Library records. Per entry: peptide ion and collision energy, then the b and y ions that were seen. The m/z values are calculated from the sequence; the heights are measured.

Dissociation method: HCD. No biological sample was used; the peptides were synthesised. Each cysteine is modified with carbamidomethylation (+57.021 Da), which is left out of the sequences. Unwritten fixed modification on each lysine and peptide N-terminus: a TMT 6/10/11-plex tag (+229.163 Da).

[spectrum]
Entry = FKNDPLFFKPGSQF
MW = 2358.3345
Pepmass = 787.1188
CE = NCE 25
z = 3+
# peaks
482.29=10000 (b4(2+))
535.25=900 (y5)
587.36=400 (b6(2+))
660.89=500 (b7(2+))
734.42=300 (b8(2+))
892.51=200 (y6)
913.05=1100 (b9(2+))
1039.58=200 (y7)
1186.65=100 (y8)
1396.78=1400 (y10)

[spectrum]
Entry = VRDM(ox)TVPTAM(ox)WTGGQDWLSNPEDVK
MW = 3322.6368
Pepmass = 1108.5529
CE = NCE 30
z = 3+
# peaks
376.28=3201 (y1)
408.74=1600 (y5(2+))
474.26=700 (b6(2+))
475.34=3799 (y2)
590.37=1400 (y3)
600.37=1300 (b3)
608.83=400 (b9(2+))
682.35=1600 (b10(2+))
719.41=600 (y4)
775.39=1000 (b11(2+))
816.47=10000 (y5)
825.91=1000 (b12(2+))
882.93=700 (b14(2+))
930.51=3501 (y6)
946.96=600 (b15(2+))
947.52=3401 (b6)
1004.48=3401 (b16(2+))
1017.54=6401 (y7)
1044.57=1801 (b7)
1097.52=1700 (b17(2+))
1130.63=2600 (y8)
1140.54=600 (y18(2+))
1145.62=400 (b8)
1154.06=1200 (b18(2+))
1189.07=1400 (y19(2+))
1197.57=900 (b19(2+))
1216.66=600 (b9)
1254.60=1600 (b20(2+))
1316.70=2100 (y9)
1363.69=500 (b10)
1431.73=1200 (y10)
1673.83=500 (y13)

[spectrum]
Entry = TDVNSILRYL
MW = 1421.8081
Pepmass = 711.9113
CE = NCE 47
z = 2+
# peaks
132.10=200 (y1)
295.17=1500 (y2)
331.22=1600 (b1)
446.24=10000 (b2)
451.27=1200 (y3)
545.31=3799 (b3)
564.35=900 (y4)
564.83=400 (b8(2+))
659.36=6401 (b4)
677.43=300 (y5)
746.39=6201 (b5)
764.47=700 (y6)
859.47=1300 (b6)
878.51=600 (y7)
972.56=600 (b7)
977.58=2400 (y8)
1092.60=400 (y9)

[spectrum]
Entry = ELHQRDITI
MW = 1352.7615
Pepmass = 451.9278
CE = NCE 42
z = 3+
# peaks
132.10=1899 (y1)
233.15=600 (y2)
305.18=500 (b3(2+))
359.21=7202 (b1)
369.21=900 (b4(2+))
447.26=1400 (b5(2+))
472.30=4700 (b2)
504.77=10000 (b6(2+))
561.32=400 (b7(2+))
609.36=1600 (b3)
617.36=300 (y5)
737.41=300 (b4)
745.42=400 (y6)
882.48=100 (y7)

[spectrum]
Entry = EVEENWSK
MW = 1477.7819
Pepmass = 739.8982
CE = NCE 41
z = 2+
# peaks
359.21=10000 (b1)
376.28=4500 (y1)
458.28=3899 (b2)
463.31=5200 (y2)
587.32=5000 (b3)
649.39=3000 (y3)
716.37=4099 (b4)
763.43=3000 (y4)
830.41=5298 (b5)
892.47=1899 (y5)
1016.49=2000 (b6)
1021.52=1801 (y6)
1103.52=1100 (b7)
1120.58=1600 (y7)